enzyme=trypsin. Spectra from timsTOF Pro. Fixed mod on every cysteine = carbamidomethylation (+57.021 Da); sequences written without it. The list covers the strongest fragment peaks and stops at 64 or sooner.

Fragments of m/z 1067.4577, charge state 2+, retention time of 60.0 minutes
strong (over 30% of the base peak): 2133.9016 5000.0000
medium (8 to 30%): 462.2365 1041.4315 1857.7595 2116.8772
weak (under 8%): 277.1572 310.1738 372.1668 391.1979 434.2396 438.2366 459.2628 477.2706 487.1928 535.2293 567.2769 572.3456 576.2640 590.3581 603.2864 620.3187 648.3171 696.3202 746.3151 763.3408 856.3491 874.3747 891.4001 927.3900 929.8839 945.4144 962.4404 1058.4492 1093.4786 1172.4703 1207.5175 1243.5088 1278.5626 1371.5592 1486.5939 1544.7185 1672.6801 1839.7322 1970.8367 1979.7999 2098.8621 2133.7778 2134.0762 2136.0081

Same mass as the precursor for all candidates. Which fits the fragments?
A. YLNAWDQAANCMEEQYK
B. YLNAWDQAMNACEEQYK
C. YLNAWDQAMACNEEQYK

Selected: B, YLNAWDQAMNACEEQYK. Count of matched b and y ions: 18 for A, 24 for B and 20 for C.

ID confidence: near certain, 99%
Identified fragments: [(277.1572, "b2"), (310.1738, "y2"), (372.1668, "int NAW"), (391.1979, "b3"), (434.2396, "a4"), (438.2366, "y3"), (462.2365, "b4"), (487.1928, "int NAWD"), (567.2769, "y4"), (620.3187, "a5"), (648.3171, "b5"), (696.3202, "y5"), (746.3151, "b6-NH3"), (763.3408, "b6"), (856.3491, "y6"), (874.3747, "b7-NH3"), (891.4001, "b7"), (927.3900, "y7"), (945.4144, "b8-NH3"), (962.4404, "b8"), (1041.4315, "y8"), (1058.4492, "precursor-H2O^2+"), (1093.4786, "b9"), (1172.4703, "y9"), (1207.5175, "b10"), (1243.5088, "y10"), (1278.5626, "b11"), (1371.5592, "y11"), (1486.5939, "y12"), (1672.6801, "y13"), (1839.7322, "y15-H2O"), (1857.7595, "y15"), (1970.8367, "y16"), (2133.9016, "precursor")]